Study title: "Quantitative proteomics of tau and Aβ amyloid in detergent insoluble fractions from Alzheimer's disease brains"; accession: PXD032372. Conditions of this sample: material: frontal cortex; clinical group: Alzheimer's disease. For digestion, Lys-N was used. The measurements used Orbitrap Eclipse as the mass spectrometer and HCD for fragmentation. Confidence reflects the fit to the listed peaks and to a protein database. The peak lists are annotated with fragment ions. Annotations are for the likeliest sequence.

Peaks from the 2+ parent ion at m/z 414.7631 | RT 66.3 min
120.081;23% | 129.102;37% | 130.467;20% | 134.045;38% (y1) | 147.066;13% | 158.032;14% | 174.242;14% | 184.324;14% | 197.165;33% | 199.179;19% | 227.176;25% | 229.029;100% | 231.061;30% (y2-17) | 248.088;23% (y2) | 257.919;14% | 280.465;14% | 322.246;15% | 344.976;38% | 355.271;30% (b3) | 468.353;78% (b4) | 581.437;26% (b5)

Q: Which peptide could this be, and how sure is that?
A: KLLLLND (confidence 98%)

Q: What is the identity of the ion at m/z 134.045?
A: The annotation at m/z 134.045 is y1, which stands for the last residue (D), charge 1+.

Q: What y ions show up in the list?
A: y1 and y2.

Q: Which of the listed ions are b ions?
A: b3, b4 and b5.

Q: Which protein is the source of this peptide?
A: Kinesin heavy chain isoform 5C (KIF5C, O60282), residues 769 to 775; number of other genes with the same peptide: 1.